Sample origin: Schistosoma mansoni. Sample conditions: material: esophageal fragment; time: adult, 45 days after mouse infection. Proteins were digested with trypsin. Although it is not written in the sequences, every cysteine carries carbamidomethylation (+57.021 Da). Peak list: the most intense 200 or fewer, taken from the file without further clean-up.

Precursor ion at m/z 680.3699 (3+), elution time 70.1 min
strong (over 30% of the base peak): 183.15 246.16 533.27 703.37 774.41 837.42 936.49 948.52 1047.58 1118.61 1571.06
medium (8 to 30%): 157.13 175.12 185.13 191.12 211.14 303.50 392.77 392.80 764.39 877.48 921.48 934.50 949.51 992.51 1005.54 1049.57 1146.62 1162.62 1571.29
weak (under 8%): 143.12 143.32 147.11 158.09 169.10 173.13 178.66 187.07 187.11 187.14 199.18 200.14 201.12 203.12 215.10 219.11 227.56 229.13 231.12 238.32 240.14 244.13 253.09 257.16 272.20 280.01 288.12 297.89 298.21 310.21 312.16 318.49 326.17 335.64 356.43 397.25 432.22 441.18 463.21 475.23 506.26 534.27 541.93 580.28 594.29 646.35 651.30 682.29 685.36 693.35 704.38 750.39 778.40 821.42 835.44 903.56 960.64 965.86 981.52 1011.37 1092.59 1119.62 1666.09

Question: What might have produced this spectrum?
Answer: IALLDDHVAVAFAGLTADAR [99%]

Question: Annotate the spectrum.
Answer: a2 = 157.13; y1-NH3 = 158.09; y1 = 175.12; b2 = 185.13; internal-AD = 187.07; internal-AF-CO = 191.12; internal-AF = 219.11; y2-NH3 = 229.13; y2 = 246.16; internal-DH = 253.09; internal-TAD = 288.12; b3 = 298.21; y4 = 432.22; y5 = 533.27; y5 iso1 = 534.27; y6 = 646.35; y7-H2O = 685.36; y7 = 703.37; y7 iso1 = 704.38; y8 = 774.41; b7 = 778.40; b8 = 877.48; y9 = 921.48; b9 = 948.52; y10 = 992.51; b10 = 1047.58; b11 = 1118.61; b11 iso1 = 1119.62; y12 = 1162.62

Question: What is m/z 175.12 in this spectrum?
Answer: The signal at m/z 175.12 corresponds to y1, namely the last residue (R), charge 1+.

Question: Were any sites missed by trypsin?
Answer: It has none.